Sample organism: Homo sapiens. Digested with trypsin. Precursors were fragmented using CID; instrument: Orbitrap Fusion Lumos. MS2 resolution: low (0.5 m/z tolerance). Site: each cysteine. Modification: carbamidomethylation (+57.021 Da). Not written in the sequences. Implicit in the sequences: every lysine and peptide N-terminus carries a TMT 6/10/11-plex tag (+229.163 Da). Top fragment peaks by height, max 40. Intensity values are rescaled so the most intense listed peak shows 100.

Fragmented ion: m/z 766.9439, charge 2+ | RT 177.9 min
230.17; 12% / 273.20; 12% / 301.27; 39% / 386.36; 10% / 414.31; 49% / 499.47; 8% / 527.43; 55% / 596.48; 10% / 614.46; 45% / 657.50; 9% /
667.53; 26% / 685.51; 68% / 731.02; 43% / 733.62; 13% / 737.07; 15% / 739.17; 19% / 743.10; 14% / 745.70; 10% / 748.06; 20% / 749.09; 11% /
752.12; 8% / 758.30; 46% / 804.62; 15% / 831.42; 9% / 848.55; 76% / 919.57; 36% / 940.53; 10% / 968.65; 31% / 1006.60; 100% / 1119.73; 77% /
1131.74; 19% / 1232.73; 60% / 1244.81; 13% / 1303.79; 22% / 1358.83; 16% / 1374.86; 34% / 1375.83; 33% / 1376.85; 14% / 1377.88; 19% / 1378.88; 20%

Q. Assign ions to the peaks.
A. y6 (848.55), y7 (919.57), y8 (1006.60), y9 (1119.73), y10 (1232.73), b1 (301.27), b2 (414.31), b3 (527.43), b4 (614.46), b5 (685.51), b7 (968.65), b8 (1131.74), b9 (1244.81), b10 (1358.83), y6-17 (831.42), b4-18 (596.48), b5-18 (667.53), a1 (273.20), a2 (386.36), a3 (499.47), a5 (657.50), precursor-18^2 (758.30)

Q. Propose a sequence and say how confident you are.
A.
  ALLSAPWYLNR [99%]

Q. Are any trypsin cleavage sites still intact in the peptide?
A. No, none.

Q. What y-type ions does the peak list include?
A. y6, y7, y8, y9 and y10.

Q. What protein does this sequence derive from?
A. Beta-hexosaminidase subunit alpha (HEXA, P06865), residues 414 to 424.

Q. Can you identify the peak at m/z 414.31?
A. The signal at m/z 414.31 corresponds to b2, namely the first 2 residues (AL), charge 1+.